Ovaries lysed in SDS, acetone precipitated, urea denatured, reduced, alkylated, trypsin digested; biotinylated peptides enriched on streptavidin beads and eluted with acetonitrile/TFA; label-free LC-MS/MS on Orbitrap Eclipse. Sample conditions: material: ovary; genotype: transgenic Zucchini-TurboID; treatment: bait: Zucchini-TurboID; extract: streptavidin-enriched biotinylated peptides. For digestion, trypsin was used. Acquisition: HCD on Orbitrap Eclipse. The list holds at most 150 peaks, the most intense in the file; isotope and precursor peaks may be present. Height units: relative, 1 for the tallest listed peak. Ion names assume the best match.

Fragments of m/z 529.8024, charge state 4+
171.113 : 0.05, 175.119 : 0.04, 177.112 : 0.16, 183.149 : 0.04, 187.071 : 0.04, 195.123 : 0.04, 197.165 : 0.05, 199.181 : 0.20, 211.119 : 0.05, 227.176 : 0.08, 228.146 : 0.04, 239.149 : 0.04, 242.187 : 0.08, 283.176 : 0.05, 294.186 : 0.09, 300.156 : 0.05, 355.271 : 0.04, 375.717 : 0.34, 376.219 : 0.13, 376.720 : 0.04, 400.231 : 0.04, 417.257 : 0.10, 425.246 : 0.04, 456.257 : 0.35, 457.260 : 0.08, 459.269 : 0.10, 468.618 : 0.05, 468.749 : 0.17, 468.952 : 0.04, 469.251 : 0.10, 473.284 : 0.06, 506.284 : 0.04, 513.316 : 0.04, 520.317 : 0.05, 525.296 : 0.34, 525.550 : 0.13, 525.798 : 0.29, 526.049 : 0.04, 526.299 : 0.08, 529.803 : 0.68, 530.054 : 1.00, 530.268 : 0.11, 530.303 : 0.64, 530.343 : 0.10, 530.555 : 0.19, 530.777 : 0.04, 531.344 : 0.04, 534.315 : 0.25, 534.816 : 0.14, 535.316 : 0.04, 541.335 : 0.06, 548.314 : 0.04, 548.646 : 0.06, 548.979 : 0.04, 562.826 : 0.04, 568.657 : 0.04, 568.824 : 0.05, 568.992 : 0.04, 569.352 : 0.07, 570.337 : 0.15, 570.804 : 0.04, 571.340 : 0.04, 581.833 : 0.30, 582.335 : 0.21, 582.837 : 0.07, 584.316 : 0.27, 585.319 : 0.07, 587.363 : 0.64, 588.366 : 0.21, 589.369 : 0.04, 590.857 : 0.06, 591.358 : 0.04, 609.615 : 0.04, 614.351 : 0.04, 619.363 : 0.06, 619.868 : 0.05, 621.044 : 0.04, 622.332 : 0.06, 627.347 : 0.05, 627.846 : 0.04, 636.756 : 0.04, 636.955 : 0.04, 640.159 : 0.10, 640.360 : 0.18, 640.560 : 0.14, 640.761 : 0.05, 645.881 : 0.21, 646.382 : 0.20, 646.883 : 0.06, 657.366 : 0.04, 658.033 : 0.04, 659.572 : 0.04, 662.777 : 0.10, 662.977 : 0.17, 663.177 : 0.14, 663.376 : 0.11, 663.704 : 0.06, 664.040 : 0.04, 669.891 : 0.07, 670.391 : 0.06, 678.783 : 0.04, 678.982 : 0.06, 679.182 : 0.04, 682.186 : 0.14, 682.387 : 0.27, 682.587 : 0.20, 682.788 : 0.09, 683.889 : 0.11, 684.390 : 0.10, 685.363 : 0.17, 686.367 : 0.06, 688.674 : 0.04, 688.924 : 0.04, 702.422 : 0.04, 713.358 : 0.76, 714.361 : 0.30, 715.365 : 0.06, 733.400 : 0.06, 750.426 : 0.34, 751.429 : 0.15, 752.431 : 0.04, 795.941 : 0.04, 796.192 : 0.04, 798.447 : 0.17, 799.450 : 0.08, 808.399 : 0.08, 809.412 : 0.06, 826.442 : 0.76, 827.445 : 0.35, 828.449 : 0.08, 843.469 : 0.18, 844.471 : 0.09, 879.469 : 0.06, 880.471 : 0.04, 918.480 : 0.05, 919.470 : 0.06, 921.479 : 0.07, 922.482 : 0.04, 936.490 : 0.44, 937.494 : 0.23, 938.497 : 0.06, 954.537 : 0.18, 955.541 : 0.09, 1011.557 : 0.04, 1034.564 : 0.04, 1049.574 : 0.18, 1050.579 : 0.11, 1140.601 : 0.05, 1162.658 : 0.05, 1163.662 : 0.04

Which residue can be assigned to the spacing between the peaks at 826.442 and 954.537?
Difference 128.095, in line with lysine (K) (residue mass 128.095).

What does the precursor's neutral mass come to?
Using (m/z − 1.00728) × 4, the mass is 2115.180 Da.

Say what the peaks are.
[(171.113, "internal IG"), (187.071, "internal GE"), (199.181, "internal II-CO"), (211.119, "b2-NH3"), (227.176, "internal II"), (228.146, "b2"), (242.187, "internal LK"), (294.186, "y5++"), (300.156, "internal IGE"), (355.271, "internal LKI"), (375.717, "y6++"), (376.219, "y6++ isotope"), (376.720, "y6++ 2nd isotope"), (400.231, "y3-NH3"), (417.257, "y3"), (456.257, "b4"), (457.260, "b4 isotope"), (468.618, "y12+++"), (468.749, "y8++"), (468.952, "y12+++ isotope"), (469.251, "y8++ isotope"), (513.316, "y4-NH3"), (525.296, "y9++"), (525.550, "parent-NH3++++"), (525.798, "parent-NH3++++ isotope"), (526.049, "parent-NH3++++ 2nd isotope"), (526.299, "parent-NH3++++ 3rd isotope"), (529.803, "parent++++"), (530.054, "parent++++ isotope"), (530.303, "parent++++ 2nd isotope"), (530.555, "parent++++ 3rd isotope"), (534.315, "b9++"), (534.816, "b9++ isotope"), (535.316, "b9++ 2nd isotope"), (570.337, "y5-NH3"), (571.340, "y5-NH3 isotope"), (581.833, "y10++"), (582.335, "y10++ isotope"), (582.837, "y10++ 2nd isotope"), (584.316, "b5"), (585.319, "b5 isotope"), (587.363, "y5"), (588.366, "y5 isotope"), (589.369, "y5 2nd isotope"), (590.857, "b10++"), (591.358, "b10++ isotope"), (619.363, "b11++"), (619.868, "b11++ isotope"), (645.881, "y11++"), (646.382, "y11++ isotope"), (646.883, "y11++ 2nd isotope"), (657.366, "b17+++"), (682.387, "y17+++"), (683.889, "b12++"), (684.390, "b12++ isotope"), (685.363, "a6"), (686.367, "a6 isotope"), (702.422, "y12++"), (713.358, "b6"), (714.361, "b6 isotope"), (715.365, "b6 2nd isotope"), (733.400, "y6-NH3"), (750.426, "y6"), (751.429, "y6 isotope"), (752.431, "y6 2nd isotope"), (798.447, "a7"), (799.450, "a7 isotope"), (826.442, "b7"), (827.445, "b7 isotope"), (828.449, "b7 2nd isotope"), (879.469, "y7"), (880.471, "y7 isotope"), (918.480, "y8-H2O"), (919.470, "y8-NH3"), (936.490, "y8"), (937.494, "y8 isotope"), (938.497, "y8 2nd isotope"), (954.537, "b8"), (955.541, "b8 isotope"), (1049.574, "y9"), (1050.579, "y9 isotope"), (1162.658, "y10"), (1163.662, "y10 isotope")]

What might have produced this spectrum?
ARLDQELKIIGEYGLRNK
Reliability: 0.99
Alternatives: none found

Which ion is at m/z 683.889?
m/z 683.889 is due to b12++, that is, the first 12 residues (ARLDQELKIIGE), charge 2+.